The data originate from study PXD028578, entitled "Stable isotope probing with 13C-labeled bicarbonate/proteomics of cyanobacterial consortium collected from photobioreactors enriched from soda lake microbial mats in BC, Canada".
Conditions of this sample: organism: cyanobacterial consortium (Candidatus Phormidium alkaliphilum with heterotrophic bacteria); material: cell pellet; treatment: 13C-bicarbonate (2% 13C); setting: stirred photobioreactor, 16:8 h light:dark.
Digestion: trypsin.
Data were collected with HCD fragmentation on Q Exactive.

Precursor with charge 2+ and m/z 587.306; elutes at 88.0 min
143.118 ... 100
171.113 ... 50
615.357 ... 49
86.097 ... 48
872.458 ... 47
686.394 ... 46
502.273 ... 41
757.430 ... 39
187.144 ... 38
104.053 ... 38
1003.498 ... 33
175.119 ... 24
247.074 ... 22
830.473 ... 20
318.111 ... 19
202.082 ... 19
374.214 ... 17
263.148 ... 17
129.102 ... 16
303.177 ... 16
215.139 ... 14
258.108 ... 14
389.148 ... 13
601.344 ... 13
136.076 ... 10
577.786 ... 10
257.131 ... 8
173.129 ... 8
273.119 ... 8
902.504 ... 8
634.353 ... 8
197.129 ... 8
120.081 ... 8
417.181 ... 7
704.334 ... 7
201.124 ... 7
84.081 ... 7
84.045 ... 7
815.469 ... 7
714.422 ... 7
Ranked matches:
#1 AVMDAAIQAGAR | 0.99
Modifications: none
Formula: C48H84N16O16S
Theoretical neutral mass: 1172.5972 Da
Observed mass: 1172.597 Da
Assigned peaks: 84.045 is Imm-Q-NH3, 86.097 is Imm-L/I, 104.053 is Imm-M, 143.118 is a2+, 171.113 is b2+, 175.119 is y1+, 247.074 is int MD, 258.108 is int DAA, 303.177 is y3+, 318.111 is int MDA, 374.214 is y4+, 389.148 is int MDAA, 417.181 is b4+, 502.273 is y5+, 615.357 is y6+, 686.394 is y7+, 757.430 is y8+, 872.458 is y9+, 1003.498 is y10+